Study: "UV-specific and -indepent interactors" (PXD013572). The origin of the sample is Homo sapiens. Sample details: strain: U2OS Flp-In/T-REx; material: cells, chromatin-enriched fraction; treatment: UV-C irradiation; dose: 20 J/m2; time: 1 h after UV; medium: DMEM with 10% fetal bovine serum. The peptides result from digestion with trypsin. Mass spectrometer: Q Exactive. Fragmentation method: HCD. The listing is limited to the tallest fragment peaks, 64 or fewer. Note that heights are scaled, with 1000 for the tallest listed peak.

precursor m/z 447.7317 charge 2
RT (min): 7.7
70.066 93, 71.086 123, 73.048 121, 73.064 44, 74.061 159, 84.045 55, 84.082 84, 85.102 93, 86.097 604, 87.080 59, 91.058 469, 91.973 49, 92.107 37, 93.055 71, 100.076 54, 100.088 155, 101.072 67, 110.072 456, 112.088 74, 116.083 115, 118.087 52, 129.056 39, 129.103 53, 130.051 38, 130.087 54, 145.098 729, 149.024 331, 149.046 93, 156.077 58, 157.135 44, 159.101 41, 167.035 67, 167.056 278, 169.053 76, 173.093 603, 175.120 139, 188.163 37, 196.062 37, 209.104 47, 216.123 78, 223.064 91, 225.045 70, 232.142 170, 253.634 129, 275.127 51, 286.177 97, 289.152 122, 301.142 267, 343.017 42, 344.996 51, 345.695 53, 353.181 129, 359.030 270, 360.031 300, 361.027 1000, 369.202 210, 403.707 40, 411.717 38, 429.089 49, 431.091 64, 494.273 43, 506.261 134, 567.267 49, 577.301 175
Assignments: none made
First choice: unidentified